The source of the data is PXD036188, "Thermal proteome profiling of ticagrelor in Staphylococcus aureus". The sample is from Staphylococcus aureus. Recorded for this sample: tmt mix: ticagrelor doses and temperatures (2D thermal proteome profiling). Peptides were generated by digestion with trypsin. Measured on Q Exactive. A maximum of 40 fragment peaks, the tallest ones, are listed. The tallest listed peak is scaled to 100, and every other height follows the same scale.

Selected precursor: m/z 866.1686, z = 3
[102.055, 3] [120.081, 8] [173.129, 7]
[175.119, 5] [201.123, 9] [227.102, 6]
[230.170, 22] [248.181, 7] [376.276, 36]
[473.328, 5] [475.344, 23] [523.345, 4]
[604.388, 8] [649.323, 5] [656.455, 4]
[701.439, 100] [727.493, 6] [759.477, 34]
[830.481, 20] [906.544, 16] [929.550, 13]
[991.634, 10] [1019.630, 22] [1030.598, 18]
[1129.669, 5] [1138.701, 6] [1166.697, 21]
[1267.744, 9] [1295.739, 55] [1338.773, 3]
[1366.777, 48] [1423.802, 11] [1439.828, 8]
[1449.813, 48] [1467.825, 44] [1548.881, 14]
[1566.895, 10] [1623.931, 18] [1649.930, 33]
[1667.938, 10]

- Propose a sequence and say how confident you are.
  * (tmt)-GK(tmt)DFIFEATVTVEPEVK(tmt) (confident, 99%)

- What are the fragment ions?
  102.055 imm(E); 120.081 imm(F); 173.129 int. TV-28; 201.123 int. TV; 227.102 int. EP; 230.170 cleaved tag; 376.276 y1; 475.344 y2; 604.388 y3; 701.439 y4; 759.477 b3; 830.481 y5; 906.544 b4; 929.550 y6; 991.634 a5; 1019.630 b5; 1030.598 y7; 1129.669 y8; 1138.701 a6; 1166.697 b6; 1267.744 a7; 1295.739 b7; 1338.773 a8; 1366.777 b8; 1439.828 a9; 1449.813 b9-18; 1467.825 b9; 1548.881 b10-18; 1566.895 b10; 1649.930 b11-18; 1667.938 b11

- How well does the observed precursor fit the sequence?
  The calculated m/z is 866.1662, so the error is +2.7 ppm.